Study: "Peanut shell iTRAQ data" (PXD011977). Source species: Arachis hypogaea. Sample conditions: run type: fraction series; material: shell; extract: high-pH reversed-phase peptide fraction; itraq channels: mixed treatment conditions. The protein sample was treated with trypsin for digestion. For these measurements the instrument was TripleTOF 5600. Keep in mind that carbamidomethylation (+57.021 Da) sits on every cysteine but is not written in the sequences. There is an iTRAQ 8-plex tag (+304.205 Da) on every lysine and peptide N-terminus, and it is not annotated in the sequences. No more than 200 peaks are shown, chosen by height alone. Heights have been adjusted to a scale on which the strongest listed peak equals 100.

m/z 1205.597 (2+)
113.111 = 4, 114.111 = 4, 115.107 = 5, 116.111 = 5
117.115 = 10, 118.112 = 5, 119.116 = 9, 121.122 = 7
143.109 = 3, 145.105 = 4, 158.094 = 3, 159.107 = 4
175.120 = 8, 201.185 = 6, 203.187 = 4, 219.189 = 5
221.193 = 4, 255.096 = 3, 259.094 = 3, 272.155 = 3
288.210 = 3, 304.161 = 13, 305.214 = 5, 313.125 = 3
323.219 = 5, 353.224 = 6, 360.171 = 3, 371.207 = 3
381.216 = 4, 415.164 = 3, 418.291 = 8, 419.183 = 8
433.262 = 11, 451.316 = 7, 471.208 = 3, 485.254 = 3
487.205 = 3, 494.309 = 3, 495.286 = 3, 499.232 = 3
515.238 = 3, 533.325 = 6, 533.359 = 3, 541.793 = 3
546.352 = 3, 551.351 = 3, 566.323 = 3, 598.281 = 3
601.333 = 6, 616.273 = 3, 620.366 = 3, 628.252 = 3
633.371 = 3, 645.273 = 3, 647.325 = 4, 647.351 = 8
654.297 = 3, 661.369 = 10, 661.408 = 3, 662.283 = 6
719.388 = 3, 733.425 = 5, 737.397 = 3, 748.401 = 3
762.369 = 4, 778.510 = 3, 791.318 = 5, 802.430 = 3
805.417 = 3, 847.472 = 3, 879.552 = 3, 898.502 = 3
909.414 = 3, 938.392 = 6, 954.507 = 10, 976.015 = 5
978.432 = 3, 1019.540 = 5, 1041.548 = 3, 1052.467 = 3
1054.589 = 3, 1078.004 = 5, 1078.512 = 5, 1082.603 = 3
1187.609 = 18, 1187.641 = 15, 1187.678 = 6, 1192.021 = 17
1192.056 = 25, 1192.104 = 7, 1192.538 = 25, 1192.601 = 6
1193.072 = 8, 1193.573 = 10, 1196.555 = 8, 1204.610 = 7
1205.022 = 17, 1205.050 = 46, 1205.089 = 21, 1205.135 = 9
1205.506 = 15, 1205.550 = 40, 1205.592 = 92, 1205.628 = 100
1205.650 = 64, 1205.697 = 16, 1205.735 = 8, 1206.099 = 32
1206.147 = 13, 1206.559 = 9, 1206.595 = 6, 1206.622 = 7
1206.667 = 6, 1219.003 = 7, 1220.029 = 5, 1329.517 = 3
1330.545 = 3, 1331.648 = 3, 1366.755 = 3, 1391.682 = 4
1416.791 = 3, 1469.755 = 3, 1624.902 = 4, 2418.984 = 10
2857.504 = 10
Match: QLDSVGDDINSLSDSIGGGTR 90%
Molecular formula: C91[13C]7H164N29[15N]O40
Monoisotopic mass: 2409.1926 Da
Matched intensity: 20%
Organism: Arachis hypogaea
Labelled peaks: tag reporter at 113.111; tag reporter at 114.111; tag reporter at 115.107; tag reporter at 116.111; tag reporter at 117.115; tag reporter at 118.112; tag reporter at 119.116; tag reporter at 121.122; y(1)-NH3 at 158.094; y(1) at 175.120; tag ion at 305.214; b(1) at 433.262; b(2) at 546.352; a(3) at 633.371; y(7) at 647.351; b(3) at 661.369; b(4) at 748.401; y(8) at 762.369; b(5) at 847.472; b(7) at 1019.540; parent-H2O++ at 1196.555; parent++ at 1205.592; y(14) at 1391.682